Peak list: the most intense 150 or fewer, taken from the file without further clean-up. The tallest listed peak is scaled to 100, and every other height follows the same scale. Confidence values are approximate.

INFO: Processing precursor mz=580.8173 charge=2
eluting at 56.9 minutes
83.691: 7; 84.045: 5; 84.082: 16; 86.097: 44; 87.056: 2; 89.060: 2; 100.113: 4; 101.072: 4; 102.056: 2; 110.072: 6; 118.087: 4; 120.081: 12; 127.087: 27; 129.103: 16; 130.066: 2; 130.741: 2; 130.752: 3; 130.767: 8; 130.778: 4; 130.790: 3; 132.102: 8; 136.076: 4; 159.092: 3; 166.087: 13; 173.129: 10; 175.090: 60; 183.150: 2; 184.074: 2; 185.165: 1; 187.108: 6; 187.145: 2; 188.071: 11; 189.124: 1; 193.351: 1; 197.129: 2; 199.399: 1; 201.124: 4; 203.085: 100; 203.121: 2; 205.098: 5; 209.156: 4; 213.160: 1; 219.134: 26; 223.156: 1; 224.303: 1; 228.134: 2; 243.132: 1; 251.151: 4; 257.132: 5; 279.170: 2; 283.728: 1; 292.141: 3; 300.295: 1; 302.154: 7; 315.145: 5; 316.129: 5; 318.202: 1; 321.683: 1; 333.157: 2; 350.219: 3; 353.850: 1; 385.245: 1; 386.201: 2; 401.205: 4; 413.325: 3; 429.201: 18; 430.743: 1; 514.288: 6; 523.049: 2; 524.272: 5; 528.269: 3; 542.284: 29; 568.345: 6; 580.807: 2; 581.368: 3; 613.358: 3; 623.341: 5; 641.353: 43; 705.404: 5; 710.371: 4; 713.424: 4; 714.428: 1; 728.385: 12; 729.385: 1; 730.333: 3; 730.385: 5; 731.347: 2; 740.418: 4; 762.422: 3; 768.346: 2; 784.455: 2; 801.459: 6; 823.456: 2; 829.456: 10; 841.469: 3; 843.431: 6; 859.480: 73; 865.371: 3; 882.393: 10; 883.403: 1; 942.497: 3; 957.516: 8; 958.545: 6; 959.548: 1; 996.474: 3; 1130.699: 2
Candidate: AMVPGHHIVSI [0.99]
Modified residues: none
Chemical formula: C52H85N15O13S
Calculated monoisotopic mass: 1159.6172 Da
Error: +2.5 ppm
Intensity explained: 59%
Bonds covered: 8 of 10
Residues the ladder does not order: A1-M2, H7-I8
Peak identities: {"86.10": "L/I immonium", "110.07": "H immonium", "132.10": "y1", "175.09": "a2", "185.17": "internal IV-CO", "187.11": "internal VS", "197.13": "internal VP", "201.12": "y2-H2O", "203.09": "b2", "213.16": "internal IV", "219.13": "y2", "223.16": "internal HI-CO", "251.15": "internal HI", "292.14": "internal PGH", "302.15": "b3", "318.20": "y3", "350.22": "internal HIV", "429.20": "internal PGHH", "542.28": "internal PGHHI", "568.35": "y5", "641.35": "internal PGHHIV", "705.40": "y6", "762.42": "y7", "841.47": "y8-H2O", "843.43": "b8", "859.48": "y8", "942.50": "b9", "958.55": "y9", "959.55": "y9 13C"}

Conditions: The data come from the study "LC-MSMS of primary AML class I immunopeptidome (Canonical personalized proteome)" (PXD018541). Sample organism: Homo sapiens. Sample details: material: leukemic blasts; clinical group: acute myeloid leukemia; extract: MHC class I peptides. Was there a digestion step? No, the peptides were measured without protease treatment. MS/MS acquired on Q Exactive HF.